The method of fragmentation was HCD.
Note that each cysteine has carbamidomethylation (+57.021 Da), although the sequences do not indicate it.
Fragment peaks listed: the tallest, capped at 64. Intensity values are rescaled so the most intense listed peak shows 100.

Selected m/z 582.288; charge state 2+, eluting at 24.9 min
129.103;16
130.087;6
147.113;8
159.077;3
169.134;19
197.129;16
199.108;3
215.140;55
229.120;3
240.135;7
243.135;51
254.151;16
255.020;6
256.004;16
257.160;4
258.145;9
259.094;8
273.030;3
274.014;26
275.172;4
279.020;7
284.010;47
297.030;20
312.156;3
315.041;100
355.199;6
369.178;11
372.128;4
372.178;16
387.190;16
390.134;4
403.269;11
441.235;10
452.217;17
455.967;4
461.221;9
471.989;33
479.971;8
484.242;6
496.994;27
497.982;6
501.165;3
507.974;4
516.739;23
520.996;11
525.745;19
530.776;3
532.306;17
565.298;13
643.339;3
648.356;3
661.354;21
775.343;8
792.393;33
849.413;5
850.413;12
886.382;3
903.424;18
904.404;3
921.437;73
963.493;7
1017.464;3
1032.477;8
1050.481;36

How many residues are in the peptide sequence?
9 residues.

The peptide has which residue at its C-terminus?
K = lysine.

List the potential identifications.
IEEMEEKQK (0.99)

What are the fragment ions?
921.437 [y7] | 215.140 [a2] | 243.135 [b2] | 1050.481 [y8] | 792.393 [y6] | 516.739 [y8-18^2] | 661.354 [y5] | 525.745 [y8^2] | 903.424 [y7-18] | 532.306 [y4] | 452.217 [y7-18^2] | 129.103 [y1-18] | 372.178 [b3] | 387.190 [int EEK] | 369.178 [int EEK-18] | 403.269 [y3] | 258.145 [y2-17] | 461.221 [y7^2] | 259.094 [int EE] | 147.113 [y1] | 1032.477 [y8-18] | 130.087 [y1-17] | 275.172 [y2] | 390.134 [int EEM] | 257.160 [y2-18] | 1017.464 [b8] | 643.339 [y5-18] | 904.404 [y7-17]

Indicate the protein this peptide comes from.
Kinesin-like protein KIF16B (KIF16B, Q96L93), residues 616 to 624.

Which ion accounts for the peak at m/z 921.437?
The peak at m/z 921.437 is the ion y7, which here means the last 7 residues (EMEEKQK), charge 1+.